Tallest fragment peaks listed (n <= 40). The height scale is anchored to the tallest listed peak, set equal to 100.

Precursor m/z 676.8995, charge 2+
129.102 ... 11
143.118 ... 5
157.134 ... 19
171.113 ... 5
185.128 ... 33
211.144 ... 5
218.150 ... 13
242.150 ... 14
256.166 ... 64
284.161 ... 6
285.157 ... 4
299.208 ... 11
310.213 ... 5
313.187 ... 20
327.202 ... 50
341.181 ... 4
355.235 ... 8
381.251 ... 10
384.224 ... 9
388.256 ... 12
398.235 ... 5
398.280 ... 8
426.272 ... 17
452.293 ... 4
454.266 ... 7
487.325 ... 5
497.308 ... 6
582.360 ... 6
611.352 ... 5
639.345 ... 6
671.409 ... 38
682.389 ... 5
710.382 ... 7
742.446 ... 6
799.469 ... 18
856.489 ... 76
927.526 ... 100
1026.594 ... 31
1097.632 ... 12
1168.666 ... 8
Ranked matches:
1. ALAAVAGGAPSVGIKA | high
Formula: C60H105N17O18; Calculated mass: 1351.7823 Da; Explained intensity: 90%; Species: Homo sapiens
Fragment annotation:
143.12 internal AV-CO
157.13 a2
171.11 internal AV
185.13 b2
218.15 y2
242.15 internal AAV
256.17 b3
284.16 internal PSV
285.16 internal VAGG
299.21 a4
313.19 internal AAVA
327.20 b4
341.18 internal PSVG
355.24 internal LAAV
388.26 y4
426.27 b5
454.27 internal PSVGI
487.33 y5
497.31 b6
582.36 internal PSVGIK
611.35 b8
671.41 y7
682.39 b9
742.45 y8
799.47 y9
856.49 y10
927.53 y11
1026.59 y12
1097.63 y13
1168.67 y14

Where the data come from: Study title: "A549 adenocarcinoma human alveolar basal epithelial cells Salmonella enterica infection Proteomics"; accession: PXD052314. The study's record names Escherichia coli and Homo sapiens. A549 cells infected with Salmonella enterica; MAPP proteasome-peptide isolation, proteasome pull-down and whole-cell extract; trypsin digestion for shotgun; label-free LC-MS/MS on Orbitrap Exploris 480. Conditions of this sample: strain: A549; material: cells. The experiment did not involve protease digestion of the sample. Instrument: Orbitrap Exploris 480, HCD.